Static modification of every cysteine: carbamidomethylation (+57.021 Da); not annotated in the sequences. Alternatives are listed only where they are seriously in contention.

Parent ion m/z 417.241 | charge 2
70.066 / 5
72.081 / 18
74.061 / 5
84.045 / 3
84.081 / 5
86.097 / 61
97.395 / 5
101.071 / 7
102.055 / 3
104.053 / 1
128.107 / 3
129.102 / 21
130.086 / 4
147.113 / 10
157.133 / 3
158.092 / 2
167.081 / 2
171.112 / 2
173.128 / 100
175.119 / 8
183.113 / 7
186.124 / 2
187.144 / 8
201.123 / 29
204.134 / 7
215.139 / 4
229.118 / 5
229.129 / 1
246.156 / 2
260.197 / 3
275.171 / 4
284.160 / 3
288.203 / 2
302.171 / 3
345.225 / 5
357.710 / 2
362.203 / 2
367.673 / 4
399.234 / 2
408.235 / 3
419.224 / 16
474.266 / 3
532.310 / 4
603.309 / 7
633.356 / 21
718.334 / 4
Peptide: TVTIGSAGK (confidence 0.99)
Theoretical neutral mass: 832.4654 Da
Intensity explained: 82%
Protein: kynurenine--oxoglutarate transaminase (PLOB_00017077, A0ABN8R8C9)
Location: 283-291
Protein's organism: Porites lobata
Neutral mass: 832.467 Da
Order not shown by the fragments: T1-V2
Peak annotations: 173.128: a2+, 86.097: imm L/I, 201.123: b2+, 633.356: y7+, 129.102: y1-H2O+, 72.081: imm V, 419.224: y5+, 147.113: y1+, 187.144: internal TI-CO, 183.113: b2-H2O+, 204.134: y2+, 74.061: a1+, 84.081: imm K-NH3, 532.310: y6+, 130.086: y1-NH3+, 275.171: y3+, 215.139: internal TI, 302.171: b3+, 284.160: b3-H2O+, 408.235: precursor-H2O++, 186.124: y2-H2O+, 362.203: y4+, 357.710: y8-H2O++, 171.112: internal IG

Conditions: Organism: Porites lobata. Conditions of this sample: material: coral fragment; extract: host S9 post-mitochondrial protein fraction, tryptic digest. Digestion of the proteins employed trypsin. MS/MS on Q Exactive, fragmentation by HCD.